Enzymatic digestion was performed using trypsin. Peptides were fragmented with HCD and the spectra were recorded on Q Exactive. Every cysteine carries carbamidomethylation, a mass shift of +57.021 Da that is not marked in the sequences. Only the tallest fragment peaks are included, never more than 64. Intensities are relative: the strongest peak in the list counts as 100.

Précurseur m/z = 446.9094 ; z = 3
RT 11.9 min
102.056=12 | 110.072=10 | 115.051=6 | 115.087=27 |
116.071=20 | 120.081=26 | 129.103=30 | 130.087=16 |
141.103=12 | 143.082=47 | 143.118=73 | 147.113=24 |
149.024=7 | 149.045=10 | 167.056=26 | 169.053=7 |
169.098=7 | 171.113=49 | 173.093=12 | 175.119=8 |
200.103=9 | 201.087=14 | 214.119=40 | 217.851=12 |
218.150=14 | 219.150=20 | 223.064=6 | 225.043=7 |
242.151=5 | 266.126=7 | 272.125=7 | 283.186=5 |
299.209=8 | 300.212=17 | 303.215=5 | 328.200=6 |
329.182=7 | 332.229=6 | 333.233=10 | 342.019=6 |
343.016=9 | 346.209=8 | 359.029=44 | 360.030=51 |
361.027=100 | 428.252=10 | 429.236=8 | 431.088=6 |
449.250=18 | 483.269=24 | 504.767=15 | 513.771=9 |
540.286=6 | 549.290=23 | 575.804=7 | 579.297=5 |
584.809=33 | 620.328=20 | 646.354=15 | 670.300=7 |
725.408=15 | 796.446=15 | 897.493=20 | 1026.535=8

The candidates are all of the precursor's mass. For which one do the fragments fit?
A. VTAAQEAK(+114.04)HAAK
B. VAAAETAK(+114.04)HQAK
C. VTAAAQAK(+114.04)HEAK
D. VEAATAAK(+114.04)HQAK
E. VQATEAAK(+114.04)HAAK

Chosen: B (VAAAETAK(+114.04)HQAK). The b and y ion matches total 3 for A, 15 for B, 3 for C, 7 for D and 3 for E.

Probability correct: 0.99
Peaks accounted for: immonium E (102.056); immonium H (110.072); y1-H2O+ (129.103); y1-NH3+ (130.087); a2+ (143.118); y1+ (147.113); b2+ (171.113); internal AAA (214.119); y2+ (218.150); b3+ (242.151); internal AAE (272.125); y3-H2O+ (328.200); y3-NH3+ (329.182); y3+ (346.209); y7++ (449.250); y4+ (483.269); y8-H2O++ (504.767); y8++ (513.771); y9-H2O++ (540.286); y9++ (549.290); y10-H2O++ (575.804); internal AK(+114.04)HQ (579.297); y10++ (584.809); y11++ (620.328); y5+ (725.408); y6+ (796.446); y7+ (897.493); y8+ (1026.535)